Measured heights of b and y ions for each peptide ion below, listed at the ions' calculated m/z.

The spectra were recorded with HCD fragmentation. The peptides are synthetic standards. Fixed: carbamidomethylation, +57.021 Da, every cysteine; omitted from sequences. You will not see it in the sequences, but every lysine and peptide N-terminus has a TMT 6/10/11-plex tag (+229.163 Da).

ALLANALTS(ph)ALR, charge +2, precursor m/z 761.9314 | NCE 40
175.119 / 0.71 y1
288.203 / 0.10 y2
301.207 / 1.00 b1
359.240 / 0.22 y3
414.291 / 0.87 b2
527.375 / 0.66 b3
598.413 / 0.39 b4
712.456 / 0.48 b5
783.493 / 0.63 b6
896.577 / 0.31 b7

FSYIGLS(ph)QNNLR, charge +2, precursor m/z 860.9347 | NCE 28
175.119 / 0.65 y1
288.203 / 0.29 y2
377.239 / 0.69 b1
402.246 / 0.17 y3
464.271 / 0.39 b2
516.289 / 0.23 y4
627.334 / 0.75 b3
644.347 / 0.86 y5
740.418 / 1.00 b4
797.440 / 0.58 b5
910.524 / 0.25 b6
981.451 / 0.22 y8
1344.631 / 0.09 y11

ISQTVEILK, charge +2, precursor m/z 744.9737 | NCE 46
343.254 / 1.00 b1
376.276 / 0.79 y1
430.286 / 0.58 b2
489.360 / 0.52 y2
558.345 / 0.65 b3
602.444 / 0.25 y3
659.393 / 0.71 b4
731.486 / 0.21 y4
758.461 / 0.39 b5
830.555 / 0.10 y5
887.504 / 0.61 b6
931.603 / 0.10 y6
1000.588 / 0.07 b7
1146.693 / 0.04 y8

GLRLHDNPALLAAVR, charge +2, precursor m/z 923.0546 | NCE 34
175.119 / 0.77 y1
274.187 / 0.06 y2
287.192 / 0.09 b1
345.224 / 0.05 y3
400.276 / 0.09 b2
416.262 / 0.05 y4
518.298 / 0.19 b7^2
529.346 / 0.09 y5
556.377 / 0.16 b3
566.825 / 0.20 b8^2
602.343 / 0.83 b9^2
642.430 / 0.08 y6
658.885 / 0.64 b10^2
669.461 / 0.05 b4
715.427 / 0.41 b11^2
723.420 / 0.06 y13^2
750.946 / 0.22 b12^2
786.465 / 0.08 b13^2
806.520 / 0.08 b5
810.520 / 0.19 y8
921.547 / 0.80 b6
924.562 / 1.00 y9
1035.590 / 0.14 b7
1039.589 / 0.16 y10
1176.648 / 0.17 y11
1203.680 / 0.08 b9
1289.732 / 0.19 y12
1571.922 / 0.05 b13

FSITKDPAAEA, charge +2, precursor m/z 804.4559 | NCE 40
377.239 / 0.19 b1
458.225 / 0.04 y5
464.271 / 0.22 b2
518.334 / 0.07 b5^2
575.847 / 1.00 b6^2
577.355 / 0.13 b3
624.374 / 0.06 b7^2
659.892 / 0.16 b8^2
678.402 / 0.09 b4
695.411 / 0.12 b9^2
759.932 / 0.04 b10^2
930.509 / 0.02 y7
1031.557 / 0.03 y8
1144.641 / 0.01 y9
1150.687 / 0.03 b6
1231.673 / 0.03 y10

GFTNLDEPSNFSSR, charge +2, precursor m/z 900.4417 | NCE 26
175.119 / 0.08 y1
262.151 / 0.02 y2
287.192 / 0.06 b1
349.183 / 0.03 y3
434.260 / 0.11 b2
496.251 / 0.03 y4
535.308 / 0.07 b3
610.294 / 0.02 y5
649.351 / 0.09 b4
697.326 / 0.01 y6
762.435 / 0.10 b5
794.379 / 0.55 y7
877.462 / 1.00 b6
923.422 / 0.92 y8
1006.504 / 0.54 b7
1038.449 / 0.11 y9
1151.533 / 0.05 y10
1190.589 / 0.02 b9
1265.576 / 0.07 y11
1304.632 / 0.05 b10
1366.623 / 0.10 y12
1451.700 / 0.03 b11
1513.692 / 0.04 y13
1538.732 / 0.02 b12
1625.765 / 0.04 b13

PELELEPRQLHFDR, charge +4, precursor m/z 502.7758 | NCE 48
175.119 / 0.66 y1
287.640 / 0.06 y4^2
290.146 / 0.09 y2
327.223 / 0.03 b1
356.861 / 0.01 y8^3
437.214 / 0.24 y3
456.266 / 1.00 b2
518.279 / 0.01 y12^3
534.789 / 0.20 y8^2
569.350 / 0.23 b3
574.273 / 0.12 y4
597.340 / 0.05 b8^2
655.852 / 0.02 y10^2
687.357 / 0.04 y5
698.392 / 0.19 b4
811.476 / 0.03 b5
815.416 / 0.04 y6
940.519 / 0.02 b6

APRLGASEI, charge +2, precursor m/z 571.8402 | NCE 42
132.102 / 0.30 y1
261.145 / 0.03 y2
301.207 / 1.00 b1
334.226 / 0.04 b4^2
348.177 / 0.04 y3
362.737 / 0.12 b5^2
398.260 / 0.14 b2
441.772 / 0.19 b7^2
476.235 / 0.02 y5
506.293 / 0.47 b8^2
554.361 / 0.05 b3
589.319 / 0.04 y6
667.445 / 0.01 b4
724.467 / 0.02 b5
745.420 / 0.03 y7
795.504 / 0.02 b6
842.473 / 0.47 y8
882.536 / 0.02 b7
1011.578 / 0.02 b8

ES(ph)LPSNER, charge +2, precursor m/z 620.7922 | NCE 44
175.119 / 1.00 y1
304.162 / 0.11 y2
359.213 / 0.47 b1
418.204 / 0.04 y3
505.237 / 0.05 y4
526.211 / 0.04 b2
602.289 / 0.34 y5
639.295 / 0.03 b3
715.373 / 0.12 y6

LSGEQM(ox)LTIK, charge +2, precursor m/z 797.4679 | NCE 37
343.254 / 0.60 b1
376.276 / 1.00 y1
430.286 / 0.31 b2
487.308 / 0.14 b3
489.360 / 0.49 y2
590.407 / 0.44 y3
616.350 / 0.48 b4
703.492 / 0.30 y4
744.409 / 0.51 b5
891.444 / 0.09 b6
1004.528 / 0.04 b7
1105.576 / 0.06 b8
1218.660 / 0.04 b9
1251.682 / 0.03 y9

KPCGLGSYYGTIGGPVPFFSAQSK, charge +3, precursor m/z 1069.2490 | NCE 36
294.218 / 0.01 b1^2
376.276 / 0.22 y1
463.308 / 0.25 y2
507.812 / 0.05 b5^2
536.323 / 0.05 b6^2
570.816 / 0.21 y8^2
579.839 / 0.22 b7^2
587.428 / 0.40 b1
591.366 / 0.20 y3
661.371 / 0.30 b8^2
662.403 / 0.19 y4
742.902 / 0.20 b9^2
749.435 / 0.35 y5
771.413 / 0.32 b10^2
821.937 / 0.50 b11^2
861.475 / 0.01 y15^2
878.479 / 0.12 b12^2
896.504 / 0.26 y6
901.533 / 0.04 b4
906.990 / 0.21 b13^2
935.500 / 0.31 b14^2
984.027 / 0.02 b15^2
1014.617 / 0.05 b5
1033.561 / 0.09 b16^2
1043.572 / 0.10 y7
1071.639 / 0.05 b6
1140.625 / 1.00 y8
1158.671 / 0.06 b7
1239.693 / 0.05 y9
1336.746 / 0.10 y10
1393.768 / 0.06 y11
1450.789 / 0.16 y12
1484.797 / 0.05 b9
1541.819 / 0.02 b10
1563.873 / 0.04 y13
1642.866 / 0.04 b11
1869.993 / 0.02 b14